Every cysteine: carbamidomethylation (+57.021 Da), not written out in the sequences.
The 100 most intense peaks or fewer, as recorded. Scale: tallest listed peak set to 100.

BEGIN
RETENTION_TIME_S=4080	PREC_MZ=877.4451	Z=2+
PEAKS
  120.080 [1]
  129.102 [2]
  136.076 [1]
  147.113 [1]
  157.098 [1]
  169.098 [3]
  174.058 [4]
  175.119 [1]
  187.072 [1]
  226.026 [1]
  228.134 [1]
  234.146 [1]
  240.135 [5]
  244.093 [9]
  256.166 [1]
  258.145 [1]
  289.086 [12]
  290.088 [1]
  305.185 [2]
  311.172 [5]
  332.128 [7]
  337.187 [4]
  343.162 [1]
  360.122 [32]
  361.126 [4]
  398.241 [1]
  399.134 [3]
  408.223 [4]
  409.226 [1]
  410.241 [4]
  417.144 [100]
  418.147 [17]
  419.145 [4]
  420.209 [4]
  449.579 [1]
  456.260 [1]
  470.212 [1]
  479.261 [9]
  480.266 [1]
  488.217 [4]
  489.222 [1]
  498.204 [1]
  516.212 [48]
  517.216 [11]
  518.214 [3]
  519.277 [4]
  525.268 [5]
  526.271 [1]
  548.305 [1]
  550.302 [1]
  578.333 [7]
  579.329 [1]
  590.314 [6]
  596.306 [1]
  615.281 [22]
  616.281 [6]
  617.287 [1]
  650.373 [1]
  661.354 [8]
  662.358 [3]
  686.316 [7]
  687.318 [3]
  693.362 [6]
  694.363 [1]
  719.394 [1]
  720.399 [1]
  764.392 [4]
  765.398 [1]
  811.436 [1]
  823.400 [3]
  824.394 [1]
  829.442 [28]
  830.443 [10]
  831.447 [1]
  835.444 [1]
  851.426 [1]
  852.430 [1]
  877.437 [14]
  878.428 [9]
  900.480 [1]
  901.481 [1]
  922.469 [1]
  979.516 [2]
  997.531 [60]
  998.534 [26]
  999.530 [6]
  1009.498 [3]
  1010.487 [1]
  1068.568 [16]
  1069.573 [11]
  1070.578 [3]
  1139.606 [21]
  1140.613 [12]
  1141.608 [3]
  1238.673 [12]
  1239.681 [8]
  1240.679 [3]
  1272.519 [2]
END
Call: (+42.01)-MDAGVVAAPAPAAAVDASK, 99%
Modified residues: acetylation on the N-terminus
Calculated monoisotopic mass: 1752.8716 Da
Error: +2.3 ppm
Explained intensity: 88%
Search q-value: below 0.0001
Protein: Small ribosomal subunit protein uS7 domain-containing protein (LOC101248251, K4D2A4)
Position in protein: 1-19
Taxon: Solanum lycopersicum
Neutral mass: 1752.876 Da
Residues whose order the peaks leave open: P11-A12
Fragment assignments: 129.10 y1-H2O; 147.11 y1; 157.10 internal GV; 169.10 internal AP; 174.06 b1; 187.07 internal DA; 228.13 internal AGV; 234.15 y2; 240.14 internal AAP; 244.09 internal DAG; 256.17 internal GVV; 289.09 b2; 290.09 b2 isotope; 305.19 y3; 311.17 internal AAPA; 332.13 a3; 337.19 internal APAP; 343.16 internal DAGV; 360.12 b3; 361.13 b3 isotope; 399.13 b4-H2O; 408.22 internal PAPAA; 409.23 internal PAPAA isotope; 410.24 internal PAAAV; 417.14 b4; 418.15 b4 isotope; 420.21 y4; 479.26 internal PAPAAA; 480.27 internal PAPAAA isotope; 488.22 a5; 489.22 a5 isotope; 498.20 b5-H2O; 516.21 b5; 517.22 b5 isotope; 519.28 y5; 525.27 internal PAAAVD; 526.27 internal PAAAVD isotope; 590.31 y6; 615.28 b6; 616.28 b6 isotope; 617.29 b6 2nd isotope; 661.35 y7; 662.36 y7 isotope; 686.32 b7; 687.32 b7 isotope; 811.44 y9-H2O; 829.44 y9; 830.44 y9 isotope; 831.45 y9 2nd isotope; 900.48 y10; 901.48 y10 isotope; 979.52 y11-H2O; 997.53 y11; 998.53 y11 isotope; 999.53 y11 2nd isotope; 1068.57 y12; 1069.57 y12 isotope; 1070.58 y12 2nd isotope; 1139.61 y13; 1140.61 y13 isotope; 1141.61 y13 2nd isotope; 1238.67 y14; 1239.68 y14 isotope; 1240.68 y14 2nd isotope

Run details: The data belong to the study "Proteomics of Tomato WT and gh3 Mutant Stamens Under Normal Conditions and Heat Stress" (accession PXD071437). The sample was sourced from Solanum lycopersicum. Stamens ground, lysed in SDT buffer, FASP tryptic digestion, nano-UPLC coupled to Q Exactive Plus orbitrap mass spectrometer. Sample conditions: strain: Micro-Tom; material: stamens from 10 mm floral buds. Proteins were digested with trypsin.